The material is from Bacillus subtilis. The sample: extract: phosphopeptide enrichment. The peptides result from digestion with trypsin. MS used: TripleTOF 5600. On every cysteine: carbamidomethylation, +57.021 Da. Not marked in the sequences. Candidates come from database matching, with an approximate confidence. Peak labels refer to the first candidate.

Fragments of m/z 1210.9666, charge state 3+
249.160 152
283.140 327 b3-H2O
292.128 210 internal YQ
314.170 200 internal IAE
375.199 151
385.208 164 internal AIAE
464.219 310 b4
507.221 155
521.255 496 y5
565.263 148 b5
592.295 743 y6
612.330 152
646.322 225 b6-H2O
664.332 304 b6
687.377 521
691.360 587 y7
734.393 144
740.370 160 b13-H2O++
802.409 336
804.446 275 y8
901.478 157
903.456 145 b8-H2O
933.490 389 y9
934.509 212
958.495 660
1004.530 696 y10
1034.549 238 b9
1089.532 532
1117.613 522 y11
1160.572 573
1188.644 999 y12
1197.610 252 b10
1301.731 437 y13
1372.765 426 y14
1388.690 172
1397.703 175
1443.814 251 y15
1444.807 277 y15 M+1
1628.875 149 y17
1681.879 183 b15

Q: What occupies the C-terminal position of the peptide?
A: K, that is, lysine.

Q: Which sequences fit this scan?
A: DGKYTVKELYQATAIYSANAAAIAIAEIVAGSETK (confident, 99%)

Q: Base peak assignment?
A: m/z 1188.644 corresponds to y12, i.e. the last 12 residues (AIAEIVAGSETK), charge 1+.

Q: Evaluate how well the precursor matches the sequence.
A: Compared with the calculated m/z (1210.9682), the error amounts to -1.3 ppm.

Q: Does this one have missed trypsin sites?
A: Cleavage was missed after K3 and K7, for a total of 2.